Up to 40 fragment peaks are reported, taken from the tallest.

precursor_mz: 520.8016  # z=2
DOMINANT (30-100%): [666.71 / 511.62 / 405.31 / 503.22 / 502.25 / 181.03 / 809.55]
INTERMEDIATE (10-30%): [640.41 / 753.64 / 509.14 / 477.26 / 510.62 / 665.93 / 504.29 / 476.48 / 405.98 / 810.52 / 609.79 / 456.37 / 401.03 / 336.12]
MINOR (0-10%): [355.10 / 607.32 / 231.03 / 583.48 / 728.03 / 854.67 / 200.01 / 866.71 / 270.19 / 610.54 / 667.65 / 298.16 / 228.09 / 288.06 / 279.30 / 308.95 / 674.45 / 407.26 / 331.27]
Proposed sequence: SSLLSLMTGK[+4.0251]
Confidence in the match: very high
Formula: C44H77[2H]4N11O15S
Monoisotopic mass: 1039.5885 Da
Precursor mass error: +0.1 ppm
Cleavages seen: 4 of 9
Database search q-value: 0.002
Source protein: Rab11 family-interacting protein 1 (RAB11FIP1, Q6WKZ4)
Position in protein: 434-443
Precursor neutral mass: 1039.589 Da
Stretches of unproven order: S5-K10
Peak assignments: {"511.62": "prec-H2O^2", "640.41": "y6", "753.64": "y7", "477.26": "y9^2", "401.03": "b4", "583.48": "b6-H2O", "866.71": "y8", "270.19": "b3-H2O", "288.06": "b3"}

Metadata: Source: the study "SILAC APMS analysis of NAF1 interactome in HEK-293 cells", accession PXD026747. Sample: Homo sapiens. Sample details: strain: Flp-In T-REx 293; material: cells; time: 3 h induction. Proteolytic enzyme: trypsin. Which instrument? LTQ Orbitrap Elite. Fragment m/z values are accurate only to about 0.5.